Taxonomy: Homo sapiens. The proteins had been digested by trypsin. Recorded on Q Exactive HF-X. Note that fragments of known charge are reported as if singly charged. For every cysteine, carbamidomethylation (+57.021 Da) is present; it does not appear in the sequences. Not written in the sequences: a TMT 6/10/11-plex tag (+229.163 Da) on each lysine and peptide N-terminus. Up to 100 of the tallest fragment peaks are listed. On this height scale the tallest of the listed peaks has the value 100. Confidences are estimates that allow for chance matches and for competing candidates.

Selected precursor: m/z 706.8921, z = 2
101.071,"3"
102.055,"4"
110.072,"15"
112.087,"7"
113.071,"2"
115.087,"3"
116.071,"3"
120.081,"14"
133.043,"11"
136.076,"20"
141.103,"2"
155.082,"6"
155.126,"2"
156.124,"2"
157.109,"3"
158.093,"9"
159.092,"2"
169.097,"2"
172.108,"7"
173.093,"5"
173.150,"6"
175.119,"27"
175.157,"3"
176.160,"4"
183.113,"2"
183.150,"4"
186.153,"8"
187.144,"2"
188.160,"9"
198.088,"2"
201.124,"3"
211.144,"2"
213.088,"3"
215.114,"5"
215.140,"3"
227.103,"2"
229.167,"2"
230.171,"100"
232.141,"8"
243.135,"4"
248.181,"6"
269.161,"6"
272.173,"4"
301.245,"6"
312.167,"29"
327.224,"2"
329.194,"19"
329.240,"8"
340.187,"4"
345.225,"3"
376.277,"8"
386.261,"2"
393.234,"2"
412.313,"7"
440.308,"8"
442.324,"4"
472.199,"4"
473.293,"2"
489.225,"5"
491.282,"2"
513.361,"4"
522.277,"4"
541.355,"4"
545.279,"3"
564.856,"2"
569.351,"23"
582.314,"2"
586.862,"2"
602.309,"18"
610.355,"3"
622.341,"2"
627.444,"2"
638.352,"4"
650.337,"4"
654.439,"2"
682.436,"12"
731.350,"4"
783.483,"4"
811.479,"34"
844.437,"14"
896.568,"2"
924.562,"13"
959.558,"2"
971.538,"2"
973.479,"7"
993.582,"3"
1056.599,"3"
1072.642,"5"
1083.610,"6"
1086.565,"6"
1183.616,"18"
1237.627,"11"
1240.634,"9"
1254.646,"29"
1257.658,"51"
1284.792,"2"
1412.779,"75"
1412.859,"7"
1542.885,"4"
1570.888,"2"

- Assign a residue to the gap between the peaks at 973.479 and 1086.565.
  Gap: 113.086 | Match: leucine or isoleucine (L/I) | Residue mass: 113.084

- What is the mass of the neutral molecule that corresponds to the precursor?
  Computed: 1411.770 Da. Method: (m/z − 1.00728) × 2.

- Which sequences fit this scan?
  1) PLELELCPGR, 0.99

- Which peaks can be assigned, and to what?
  175.119 is y1, 232.141 is y2, 329.194 is y3, 489.225 is y4, 602.309 is y5, 731.350 is y6, 844.437 is y7, 973.479 is y8, 1086.565 is y9, 327.224 is b1, 440.308 is b2, 569.351 is b3, 682.436 is b4, 811.479 is b5, 924.562 is b6, 157.109 is y1-H2O, 158.093 is y1-NH3, 215.114 is y2-NH3, 312.167 is y3-NH3, 472.199 is y4-NH3, 412.313 is a2, 541.355 is a3, 654.439 is a4, 783.483 is a5, 896.568 is a6, 1412.779 is precursor, 102.055 is E immonium, 112.087 is R-NH3 immonium, 133.043 is C(cam) immonium, 230.171 is intact tag

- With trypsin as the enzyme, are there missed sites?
  None present.

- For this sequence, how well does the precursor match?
  The error is 0.0 ppm, given a calculated m/z of 706.8921.